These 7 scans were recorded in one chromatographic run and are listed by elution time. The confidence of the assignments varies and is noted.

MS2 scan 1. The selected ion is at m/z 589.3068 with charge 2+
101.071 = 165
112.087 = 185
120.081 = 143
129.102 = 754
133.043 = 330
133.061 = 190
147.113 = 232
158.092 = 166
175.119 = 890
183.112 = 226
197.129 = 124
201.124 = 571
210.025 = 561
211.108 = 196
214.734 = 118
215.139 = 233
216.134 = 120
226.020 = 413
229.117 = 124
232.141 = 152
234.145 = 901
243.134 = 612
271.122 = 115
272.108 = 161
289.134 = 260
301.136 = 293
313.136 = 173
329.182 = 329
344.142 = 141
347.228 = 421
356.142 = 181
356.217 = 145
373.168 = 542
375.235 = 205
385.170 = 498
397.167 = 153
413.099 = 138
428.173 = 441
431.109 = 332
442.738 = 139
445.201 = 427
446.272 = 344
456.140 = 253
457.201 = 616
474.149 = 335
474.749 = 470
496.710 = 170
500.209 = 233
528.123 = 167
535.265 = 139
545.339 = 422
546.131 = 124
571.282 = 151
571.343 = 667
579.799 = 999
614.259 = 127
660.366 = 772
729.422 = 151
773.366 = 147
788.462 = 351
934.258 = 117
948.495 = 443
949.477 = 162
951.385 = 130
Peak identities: y1 +R = 175.119 | y3 +VT = 375.235 | y4 +A = 446.272 | y5 +V = 545.339 | y6 +D = 660.366 | y7 +K = 788.462 | y8 +C[+57.0215] = 948.495 | y8 2+ = 474.749 | b2 +EV = 229.117 | y1-NH3 = 158.092 | b2-H2O = 211.108 | b5-H2O = 614.259 | a2 = 201.124 | precursor-H2O 2+ = 579.799 | imm. R-NH3 = 112.087 | imm. C(cam) = 133.043
Best hit: EVC[+57.0215]KDVAVTR isolated at M+1, probability 99%
Modified residues: carbamidomethylation on C3

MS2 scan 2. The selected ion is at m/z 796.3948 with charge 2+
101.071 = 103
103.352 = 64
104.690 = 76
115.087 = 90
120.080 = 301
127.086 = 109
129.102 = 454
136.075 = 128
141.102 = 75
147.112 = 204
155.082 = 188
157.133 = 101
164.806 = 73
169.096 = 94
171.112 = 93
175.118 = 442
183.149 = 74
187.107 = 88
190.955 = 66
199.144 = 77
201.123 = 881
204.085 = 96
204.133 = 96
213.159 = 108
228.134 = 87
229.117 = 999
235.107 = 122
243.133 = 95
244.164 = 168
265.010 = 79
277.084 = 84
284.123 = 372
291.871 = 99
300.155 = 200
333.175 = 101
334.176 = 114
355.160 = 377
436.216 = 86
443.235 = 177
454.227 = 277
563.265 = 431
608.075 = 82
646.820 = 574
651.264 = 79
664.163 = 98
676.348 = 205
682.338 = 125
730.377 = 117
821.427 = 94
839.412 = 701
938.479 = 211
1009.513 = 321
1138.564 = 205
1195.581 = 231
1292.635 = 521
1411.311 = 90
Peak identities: none
Best hit: no peptide assigned

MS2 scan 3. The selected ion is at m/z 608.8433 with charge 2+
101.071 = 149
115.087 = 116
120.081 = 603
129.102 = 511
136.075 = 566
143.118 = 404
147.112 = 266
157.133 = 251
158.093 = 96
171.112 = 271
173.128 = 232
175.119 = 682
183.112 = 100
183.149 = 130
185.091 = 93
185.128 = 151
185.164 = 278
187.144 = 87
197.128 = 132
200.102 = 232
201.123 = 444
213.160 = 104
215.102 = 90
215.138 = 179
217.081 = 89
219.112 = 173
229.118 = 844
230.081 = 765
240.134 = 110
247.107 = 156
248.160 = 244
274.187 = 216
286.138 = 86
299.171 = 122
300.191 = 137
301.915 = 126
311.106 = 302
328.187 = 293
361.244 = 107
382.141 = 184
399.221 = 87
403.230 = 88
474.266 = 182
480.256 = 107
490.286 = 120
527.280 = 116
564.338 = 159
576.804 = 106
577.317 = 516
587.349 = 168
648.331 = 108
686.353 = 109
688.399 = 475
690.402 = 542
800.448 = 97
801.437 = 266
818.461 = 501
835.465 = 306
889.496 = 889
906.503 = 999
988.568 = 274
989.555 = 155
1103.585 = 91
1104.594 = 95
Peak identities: none
Best hit: unassigned

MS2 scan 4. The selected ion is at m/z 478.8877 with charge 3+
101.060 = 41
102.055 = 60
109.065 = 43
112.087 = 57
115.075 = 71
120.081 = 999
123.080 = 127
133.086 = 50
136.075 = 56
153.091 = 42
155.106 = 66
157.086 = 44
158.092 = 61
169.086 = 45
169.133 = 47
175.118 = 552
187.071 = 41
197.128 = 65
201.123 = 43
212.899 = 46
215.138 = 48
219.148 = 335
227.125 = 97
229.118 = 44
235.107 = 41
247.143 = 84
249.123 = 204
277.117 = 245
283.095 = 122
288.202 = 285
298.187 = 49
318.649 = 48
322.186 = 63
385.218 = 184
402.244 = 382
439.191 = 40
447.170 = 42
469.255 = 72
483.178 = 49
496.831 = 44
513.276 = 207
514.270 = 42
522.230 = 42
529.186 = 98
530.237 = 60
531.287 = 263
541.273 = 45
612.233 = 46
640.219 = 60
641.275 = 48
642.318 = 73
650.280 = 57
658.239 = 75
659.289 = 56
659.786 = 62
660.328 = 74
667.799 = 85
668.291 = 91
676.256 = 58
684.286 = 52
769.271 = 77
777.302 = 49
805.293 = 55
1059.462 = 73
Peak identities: y1 +R = 175.118 | y2 +L = 288.202 | y3 +N = 402.244 | y4 +E = 531.287 | y5 +E[+23.9581] = 684.286 | y8 +LDF = 1059.462 | y8 2+ = 530.237 | y10 2+ +FE = 668.291 | b2 +VF = 247.143 | y1-NH3 = 158.092 | y3-NH3 = 385.218 | y4-H2O = 513.276 | y10-H2O 2+ = 659.289 | a2 = 219.148 | int. LD-CO = 201.123 | int. LD = 229.118 | int. FE-CO = 249.123 | int. FE = 277.117 | int. LDFE[+23.9581] = 529.186 | imm. E = 102.055 | imm. R-NH3 = 112.087 | imm. F = 120.081 | y10-H2O 2+ M+1 = 659.786
Best hit: VFELDFEENLR and an aluminium ion in place of three protons (+23.958 Da), position not fixed by the fragments, probability 90%

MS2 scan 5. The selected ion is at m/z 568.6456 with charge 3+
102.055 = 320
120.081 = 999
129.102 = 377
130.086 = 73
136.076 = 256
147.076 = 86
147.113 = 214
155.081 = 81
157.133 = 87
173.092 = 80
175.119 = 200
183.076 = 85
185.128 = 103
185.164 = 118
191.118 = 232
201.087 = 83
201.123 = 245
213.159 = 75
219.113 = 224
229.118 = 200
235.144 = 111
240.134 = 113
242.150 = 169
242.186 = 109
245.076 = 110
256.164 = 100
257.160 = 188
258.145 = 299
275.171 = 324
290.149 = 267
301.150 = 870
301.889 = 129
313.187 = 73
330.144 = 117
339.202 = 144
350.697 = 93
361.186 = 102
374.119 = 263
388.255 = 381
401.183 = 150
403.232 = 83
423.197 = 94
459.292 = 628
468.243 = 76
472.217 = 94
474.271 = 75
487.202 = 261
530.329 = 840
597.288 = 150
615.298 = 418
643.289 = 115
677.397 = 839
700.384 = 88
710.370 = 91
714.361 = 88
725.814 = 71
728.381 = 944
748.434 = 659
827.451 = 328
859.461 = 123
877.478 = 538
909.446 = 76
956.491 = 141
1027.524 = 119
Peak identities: none
Best hit: no reliable match

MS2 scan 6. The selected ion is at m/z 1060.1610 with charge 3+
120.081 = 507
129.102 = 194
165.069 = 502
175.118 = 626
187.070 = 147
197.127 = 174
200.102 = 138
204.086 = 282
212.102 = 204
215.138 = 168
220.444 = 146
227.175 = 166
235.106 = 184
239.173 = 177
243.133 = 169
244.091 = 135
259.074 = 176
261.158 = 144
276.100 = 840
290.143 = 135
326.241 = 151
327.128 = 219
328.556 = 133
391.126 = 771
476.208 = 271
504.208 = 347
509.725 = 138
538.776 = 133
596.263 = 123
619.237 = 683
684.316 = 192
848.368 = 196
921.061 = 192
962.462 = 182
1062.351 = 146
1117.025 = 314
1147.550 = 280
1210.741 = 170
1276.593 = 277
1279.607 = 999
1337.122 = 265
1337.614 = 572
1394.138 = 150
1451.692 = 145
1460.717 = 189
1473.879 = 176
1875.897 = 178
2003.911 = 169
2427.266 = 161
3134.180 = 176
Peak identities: y1 +R = 175.118 | y2 +D = 290.143 | y4 +GE = 476.208 | y7 +DKE = 848.368 | y10 +SVL = 1147.550 | y11 +E = 1276.593 | y13 +AL = 1460.717 | y19 2+ = 1117.025 | y22 2+ +PVE = 1279.607 | y23 2+ +D = 1337.122 | b2 +M[+15.9949]Q = 276.100 | b3 +D = 391.126 | b4 +L = 504.208 | b5 +D = 619.237 | b2-CH4SO = 212.102 | b2-NH3 = 259.074 | b3-CH4SO = 327.128 | int. DA = 187.070 | int. PV = 197.127 | int. LE-CO = 215.138 | int. LE = 243.133 | int. QD = 244.091 | int. PVETQE = 684.316 | y23 2+ M+1 = 1337.614
Best hit: M[+15.9949]QDLDPVETQEWLDALESVLDKEGEDR isolated at M+2, probability 90%
Modified residues: oxidation on M1

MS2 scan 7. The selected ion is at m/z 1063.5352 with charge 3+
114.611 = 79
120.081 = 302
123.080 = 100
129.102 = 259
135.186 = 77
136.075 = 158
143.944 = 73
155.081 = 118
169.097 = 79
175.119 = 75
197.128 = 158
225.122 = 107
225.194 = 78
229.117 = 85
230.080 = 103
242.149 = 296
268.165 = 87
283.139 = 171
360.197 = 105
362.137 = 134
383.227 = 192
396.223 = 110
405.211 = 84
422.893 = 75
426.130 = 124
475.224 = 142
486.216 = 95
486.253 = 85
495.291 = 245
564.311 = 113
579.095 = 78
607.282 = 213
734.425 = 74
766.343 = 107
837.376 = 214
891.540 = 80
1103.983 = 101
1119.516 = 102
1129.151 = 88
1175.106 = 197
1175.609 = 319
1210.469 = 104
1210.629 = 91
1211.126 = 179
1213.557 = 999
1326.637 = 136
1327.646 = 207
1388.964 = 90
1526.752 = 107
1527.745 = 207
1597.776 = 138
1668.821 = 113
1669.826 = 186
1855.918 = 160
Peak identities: y1 +R = 175.119 | y3 +AN = 360.197 | y4 +D = 475.224 | y10 = 1213.557 | y10 2+ = 607.282 | y11 +I = 1326.637 | y13 +SL = 1526.752 | y14 +A = 1597.776 | y15 +A = 1668.821 | b2 +VQ[+0.9840] = 229.117 | int. VAA = 242.149 | imm. F = 120.081 | imm. Y = 136.075 | y11 M+1 = 1327.646 | y13 M+1 = 1527.745 | y15 M+1 = 1669.826
Best hit: VQ[+0.9840]YMDVSPAQIVSVAASLIPFLEHDDANR isolated at M+2, probability 75%; alternatively VQYMDVSPAQIVSVAASLIPFLEHDDANR isolated at M+3, probability 15%; alternatively none of these, probability 10%
A deamidated peptide is hard to tell from a heavier isotope of the unmodified one.

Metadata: Enzyme used for proteolysis: trypsin. Spectrometer: Q Exactive HF.